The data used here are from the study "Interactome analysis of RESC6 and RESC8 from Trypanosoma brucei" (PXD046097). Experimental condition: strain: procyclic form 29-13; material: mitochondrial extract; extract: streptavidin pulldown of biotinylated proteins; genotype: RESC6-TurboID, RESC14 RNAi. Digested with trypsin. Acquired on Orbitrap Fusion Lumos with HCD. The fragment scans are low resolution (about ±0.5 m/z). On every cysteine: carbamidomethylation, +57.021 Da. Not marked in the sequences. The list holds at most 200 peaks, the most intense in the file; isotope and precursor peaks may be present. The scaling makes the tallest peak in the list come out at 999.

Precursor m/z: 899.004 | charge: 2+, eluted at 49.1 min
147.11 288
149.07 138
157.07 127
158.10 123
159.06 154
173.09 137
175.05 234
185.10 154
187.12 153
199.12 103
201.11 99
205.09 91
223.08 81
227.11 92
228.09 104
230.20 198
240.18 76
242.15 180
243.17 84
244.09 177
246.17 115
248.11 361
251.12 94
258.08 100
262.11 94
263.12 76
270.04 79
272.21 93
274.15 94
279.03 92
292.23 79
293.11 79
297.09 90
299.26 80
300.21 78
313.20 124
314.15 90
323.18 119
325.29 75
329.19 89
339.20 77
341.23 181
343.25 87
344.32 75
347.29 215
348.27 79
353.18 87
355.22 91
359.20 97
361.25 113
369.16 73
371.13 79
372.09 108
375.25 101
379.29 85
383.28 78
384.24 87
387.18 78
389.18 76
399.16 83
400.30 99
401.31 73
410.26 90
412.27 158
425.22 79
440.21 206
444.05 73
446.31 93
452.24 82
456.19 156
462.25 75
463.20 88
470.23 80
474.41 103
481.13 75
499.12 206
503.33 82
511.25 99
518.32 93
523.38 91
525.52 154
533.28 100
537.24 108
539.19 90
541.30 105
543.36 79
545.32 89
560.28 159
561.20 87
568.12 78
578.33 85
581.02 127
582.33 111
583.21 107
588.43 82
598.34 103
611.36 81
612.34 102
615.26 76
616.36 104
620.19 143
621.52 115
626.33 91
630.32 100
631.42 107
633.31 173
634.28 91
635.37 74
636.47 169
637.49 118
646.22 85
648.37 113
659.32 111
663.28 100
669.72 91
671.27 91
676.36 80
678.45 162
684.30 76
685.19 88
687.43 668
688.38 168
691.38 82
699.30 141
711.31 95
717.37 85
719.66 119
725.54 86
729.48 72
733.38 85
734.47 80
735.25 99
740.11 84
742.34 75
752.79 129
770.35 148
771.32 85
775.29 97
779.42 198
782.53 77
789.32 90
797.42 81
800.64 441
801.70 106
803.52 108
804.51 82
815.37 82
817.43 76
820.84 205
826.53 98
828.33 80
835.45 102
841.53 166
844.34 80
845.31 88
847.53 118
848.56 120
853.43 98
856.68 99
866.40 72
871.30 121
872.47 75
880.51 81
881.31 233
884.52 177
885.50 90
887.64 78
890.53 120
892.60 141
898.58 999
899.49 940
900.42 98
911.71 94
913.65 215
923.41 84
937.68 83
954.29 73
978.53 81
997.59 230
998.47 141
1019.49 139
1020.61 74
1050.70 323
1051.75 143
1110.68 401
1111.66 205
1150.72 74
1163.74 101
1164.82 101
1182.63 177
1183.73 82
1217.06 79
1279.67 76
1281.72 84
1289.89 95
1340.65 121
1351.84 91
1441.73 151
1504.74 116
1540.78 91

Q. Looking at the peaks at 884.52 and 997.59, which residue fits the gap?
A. The spacing comes out at 113.07. That corresponds to leucine or isoleucine (L/I), residue mass 113.08.

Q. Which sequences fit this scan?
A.
1. GVTTGTMVHILPGSVVTK 99%

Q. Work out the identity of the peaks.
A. y1 (147.11), b2 (157.07), a3 or y2-H2O (230.20), b3-H2O (240.18), y2 (248.11), b4-H2O (341.23), y3 (347.29), b4 (359.20), y4 (446.31), b7-H2O (630.32), b7 (648.37), y7 (687.43), y7 M+1 (688.38), y8-H2O (782.53), y8 (800.64), y8 M+1 (801.70), y16++ (820.84), b9 (884.52), b9 M+1 (885.50), y9 (913.65), b10 (997.59), b10 M+1 (998.47), y10 (1050.70), y10 M+1 (1051.75), b11 (1110.68), b11 M+1 (1111.66), b14 (1351.84)

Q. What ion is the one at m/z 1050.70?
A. Identity of m/z 1050.70: y10 - the last 10 residues (HILPGSVVTK), charge 1+.

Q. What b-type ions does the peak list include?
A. b2, b4, b7, b9, b10, b11 and b14.